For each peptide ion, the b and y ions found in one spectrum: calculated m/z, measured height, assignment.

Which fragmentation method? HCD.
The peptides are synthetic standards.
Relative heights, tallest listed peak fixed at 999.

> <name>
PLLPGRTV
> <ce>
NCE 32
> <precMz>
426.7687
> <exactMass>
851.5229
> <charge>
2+
m/z, I, label
118.086, 40, y1
211.144, 589, b2
265.158, 50, y5²⁺
324.228, 50, b3
432.257, 40, y4
529.309, 999, y5
642.393, 430, y6
755.477, 190, y7
$$$$

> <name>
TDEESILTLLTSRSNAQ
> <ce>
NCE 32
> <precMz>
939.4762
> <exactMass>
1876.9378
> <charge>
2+
m/z, I, label
217.082, 200, b2
346.124, 300, b3
475.167, 180, b4
562.199, 180, b5
575.290, 210, y5
662.322, 500, y6
675.283, 140, b6
763.369, 909, y7
788.367, 90, b7
876.453, 989, y8
889.415, 90, b8
989.537, 619, y9
1002.499, 60, b9
1090.585, 999, y10
1203.669, 929, y11
1316.753, 150, y12
1403.785, 160, y13
1532.828, 40, y14
$$$$

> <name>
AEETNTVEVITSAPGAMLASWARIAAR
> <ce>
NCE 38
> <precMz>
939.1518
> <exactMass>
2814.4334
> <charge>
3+
m/z, I, label
175.119, 936, y1
201.087, 778, b2
246.156, 74, y2
317.193, 126, y3
330.130, 210, b3
430.277, 189, y4
431.177, 126, b4
557.828, 42, y10²⁺
586.378, 53, y5
623.348, 42, y11²⁺
646.268, 74, b6
657.415, 63, y6
658.866, 53, y12²⁺
735.904, 999, y14²⁺
771.422, 421, y15²⁺
814.938, 400, y16²⁺
865.462, 789, y17²⁺
922.004, 936, y18²⁺
930.527, 63, y8
971.538, 631, y19²⁺
1001.564, 95, y9
1036.059, 841, y20²⁺
1085.594, 305, y21²⁺
1114.648, 74, y10
1136.118, 158, y22²⁺
1193.139, 105, y23²⁺
1243.663, 63, y24²⁺
1245.688, 63, y11
1316.726, 74, y12
1373.747, 63, y13
1470.800, 263, y14
$$$$

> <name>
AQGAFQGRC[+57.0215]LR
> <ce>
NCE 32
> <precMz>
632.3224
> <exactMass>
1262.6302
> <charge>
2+
m/z, I, label
175.119, 999, y1
200.103, 723, b2
257.124, 597, b3
288.203, 126, y2
328.162, 241, b4
331.182, 46, y5²⁺
395.211, 57, y6²⁺
448.234, 264, y3
468.745, 115, y7²⁺
475.230, 92, b5
488.725, 23, b9²⁺
504.264, 149, y8²⁺
532.775, 368, y9²⁺
596.804, 207, y10²⁺
603.289, 57, b6
661.356, 69, y5
789.415, 34, y6
816.411, 103, b8
936.483, 46, y7
976.442, 115, b9
1064.542, 115, y9
1089.526, 333, b10
$$$$

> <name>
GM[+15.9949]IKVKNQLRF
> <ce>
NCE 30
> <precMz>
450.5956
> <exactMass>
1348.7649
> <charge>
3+
m/z, I, label
166.086, 779, y1
205.064, 423, b2
273.159, 34, b5²⁺
318.148, 51, b3
322.187, 102, y2
339.190, 51, y5²⁺
394.228, 68, b7²⁺
403.238, 152, y6²⁺
435.271, 356, y3
446.243, 51, b4
452.772, 305, y7²⁺
516.819, 779, y8²⁺
545.312, 119, b5
563.330, 423, y4
573.361, 999, y9²⁺
673.407, 34, b6
677.373, 440, y5
805.468, 186, y6
904.536, 203, y7
$$$$